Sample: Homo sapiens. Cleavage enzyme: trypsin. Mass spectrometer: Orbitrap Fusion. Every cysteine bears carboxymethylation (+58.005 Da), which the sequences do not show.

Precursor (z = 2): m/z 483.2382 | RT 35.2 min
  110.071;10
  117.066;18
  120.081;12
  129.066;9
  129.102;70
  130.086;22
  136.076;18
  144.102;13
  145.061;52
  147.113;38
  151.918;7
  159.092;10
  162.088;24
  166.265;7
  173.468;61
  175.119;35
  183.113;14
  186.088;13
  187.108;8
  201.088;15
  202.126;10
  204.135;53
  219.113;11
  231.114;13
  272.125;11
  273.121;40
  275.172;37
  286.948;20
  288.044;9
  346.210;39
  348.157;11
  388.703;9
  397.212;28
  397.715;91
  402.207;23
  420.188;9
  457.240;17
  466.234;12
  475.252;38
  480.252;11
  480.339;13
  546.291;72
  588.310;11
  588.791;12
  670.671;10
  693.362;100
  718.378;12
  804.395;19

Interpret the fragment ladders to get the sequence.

Charge 2+ and m/z 483.2382 put the neutral mass of the precursor at 964.462 Da.

y series (read from the C-terminus; start 19.018, water plus a proton):
y1 147.113: +128.095 = K
y2 204.135: +57.022 = G
y3 275.172: +71.037 = A
y4 346.210: +71.038 = A
y5 475.252: +129.042 = E
y6 546.291: +71.039 = A
y7 693.362: +147.071 = F
Subtract the last y ion from the whole peptide (MH+): 272.11 = unidentified residues

b series | from N-terminus | start H+ (1.007):
b2 145.061: +144.054 = perhaps G + S (order unknown)
b3 273.121: +128.060 = Q
b4 420.188: +147.067 = F

Reading, N- to C-terminus: {144.054}QFAEAAGK (unresolved stretches are given as masses).

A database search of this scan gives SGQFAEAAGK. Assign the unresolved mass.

- SG: calculated 144.053, observed 144.054
The whole peptide comes to 964.461 Da, against 964.462 measured.

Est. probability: 99%
Matched peaks: 147.113 is y1 | 204.135 is y2 | 275.172 is y3 | 346.210 is y4 | 475.252 is y5 | 546.291 is y6 | 693.362 is y7 | 145.061 is b2 | 273.121 is b3 | 420.188 is b4 | 129.102 is y1-H2O | 130.086 is y1-NH3 | 187.108 is y2-NH3 | 457.240 is y5-H2O | 804.395 is y8-NH3 | 402.207 is y8-H2O^2+ | 117.066 is a2 | 129.066 is int AG | 186.088 is int GQ | 201.088 is int AE | 219.113 is int FA | 272.125 is int AEA | 348.157 is int FAE | 120.081 is imm(F)